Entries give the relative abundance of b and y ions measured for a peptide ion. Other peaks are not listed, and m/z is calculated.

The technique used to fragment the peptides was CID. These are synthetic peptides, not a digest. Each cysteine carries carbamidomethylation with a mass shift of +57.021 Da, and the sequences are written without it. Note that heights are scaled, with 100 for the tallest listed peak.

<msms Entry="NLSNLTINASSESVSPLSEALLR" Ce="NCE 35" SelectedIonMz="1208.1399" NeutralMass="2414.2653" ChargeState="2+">
<mz_values>401.287 429.209 472.324 542.293 586.338 601.367 643.341 688.399 694.375 737.891 756.425 773.410 801.483 830.431 870.468 898.536 937.497 941.505 985.568 994.039 1028.537 1084.636 1094.576 1115.569 1151.118 1171.668 1244.612 1300.711 1331.644 1387.743 1430.712 1474.775 1517.744 1545.812 1614.797 1659.855 1727.881 1772.939 1814.913 1873.987 1943.956 1987.071</mz_values>
<intensity_values>1 4 4 4 1 10 5 8 3 2 5 6 2 4 2 41 6 6 100 10 6 13 17 7 11 45 4 9 6 17 16 29 12 18 1 47 1 10 4 10 3 2</intensity_values>
<annotation>"y3" "b4" "y4" "b5" "y11++" "y5" "b6" "y6" "y13++" "y14++" "b7" "y15++" "y7" "y16++" "b8" "y8" "y18++" "b9" "y9" "y19++" "b10" "y10" "y21++" "b11" "y22++" "y11" "b12" "y12" "b13" "y13" "b14" "y14" "b15" "y15" "b16" "y16" "b17" "y17" "b18" "y18" "b19" "y19"</annotation>
</msms>

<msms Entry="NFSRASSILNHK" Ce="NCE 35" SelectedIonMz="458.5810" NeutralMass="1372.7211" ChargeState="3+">
<mz_values>147.113 253.130 256.153 262.119 284.172 288.648 312.695 332.164 356.211 398.215 399.727 435.246 488.764 505.252 511.299 513.296 545.786 556.812 576.289 614.315 624.383 630.346 663.321 711.415 750.353 798.447 863.437 869.484 976.521 1090.564</mz_values>
<intensity_values>2 1 4 11 2 1 6 3 5 11 4 7 2 2 30 5 1 100 1 9 6 37 2 5 7 1 3 1 1 1</intensity_values>
<annotation>"y1" "b4++" "y4++" "b2" "y2" "b5++" "y5++" "b6++" "y6++" "y3" "y7++" "y8++" "b9++" "b4" "y4" "y9++" "b10++" "y10++" "b5" "b11++" "y5" "y11++" "b6" "y6" "b7" "y7" "b8" "y8" "b9" "b10"</annotation>
</msms>

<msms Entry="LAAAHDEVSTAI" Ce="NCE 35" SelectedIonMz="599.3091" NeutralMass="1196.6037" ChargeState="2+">
<mz_values>185.128 203.139 256.166 304.187 327.203 391.219 404.203 436.211 447.719 464.262 471.730 490.287 498.243 507.249 533.762 542.767 579.289 619.330 708.331 734.357 807.400 871.416 894.432 942.453 995.479 1013.490 1066.516 1084.527</mz_values>
<intensity_values>1 9 1 4 1 11 1 1 1 1 1 6 31 4 100 2 2 1 7 1 44 1 17 1 20 3 16 1</intensity_values>
<annotation>"b2" "y2" "b3" "y3" "b4" "y4" "b8++" "y8++" "b9++" "b5" "y9++" "y5" "b10++" "y10++" "b11++" "y11++" "b6" "y6" "b7" "y7" "b8" "y8" "b9" "y9" "b10" "y10" "b11" "y11"</annotation>
</msms>

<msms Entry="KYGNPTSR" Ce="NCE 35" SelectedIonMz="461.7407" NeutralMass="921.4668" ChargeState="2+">
<mz_values>175.119 230.629 262.151 292.166 331.169 349.187 363.199 560.283 574.294 631.316 661.330 748.362 794.379</mz_values>
<intensity_values>5 1 4 9 2 6 2 4 8 65 1 6 100</intensity_values>
<annotation>"y1" "y4++" "y2" "b2" "b6++" "b3" "y3" "b5" "y5" "y6" "b6" "b7" "y7"</annotation>
</msms>

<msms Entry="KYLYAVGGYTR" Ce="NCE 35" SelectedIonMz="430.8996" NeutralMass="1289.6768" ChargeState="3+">
<mz_values>138.587 175.119 203.128 220.119 248.629 276.167 277.140 292.166 320.179 326.674 362.193 369.713 398.224 405.250 439.230 443.725 496.251 500.267 508.266 553.273 558.790 568.313 581.798 639.350 652.341 723.378 738.419 795.440 852.461 886.442 1015.525</mz_values>
<intensity_values>1 3 1 6 5 11 65 1 4 23 2 41 32 1 18 2 34 1 7 100 2 4 1 71 3 1 35 4 1 1 1</intensity_values>
<annotation>"y2++" "y1" "b3++" "y3++" "y4++" "y2" "y5++" "b2" "b5++" "y6++" "y7++" "b6++" "b7++" "b3" "y3" "y8++" "y4" "y9++" "b9++" "y5" "b10++" "b4" "y10++" "b5" "y6" "y7" "b6" "b7" "b8" "y8" "b9"</annotation>
</msms>

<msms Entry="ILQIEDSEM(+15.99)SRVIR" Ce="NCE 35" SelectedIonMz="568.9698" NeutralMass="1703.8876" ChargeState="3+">
<mz_values>175.119 194.139 227.175 272.190 315.706 355.234 387.271 389.224 453.745 468.318 497.261 554.774 597.361 619.296 675.838 712.388 739.867 765.895 796.409 799.420 928.462 993.515 1162.530</mz_values>
<intensity_values>1 1 13 1 1 15 1 1 2 5 8 17 2 34 56 3 100 1 15 1 1 1 1</intensity_values>
<annotation>"y1" "y3++" "b2" "y4++" "y5++" "b3" "y3" "y6++" "y7++" "b4" "y8++" "y9++" "b5" "y10++" "y11++" "b6" "y12++" "b13++" "y13++" "b7" "b8" "y8" "b10"</annotation>
</msms>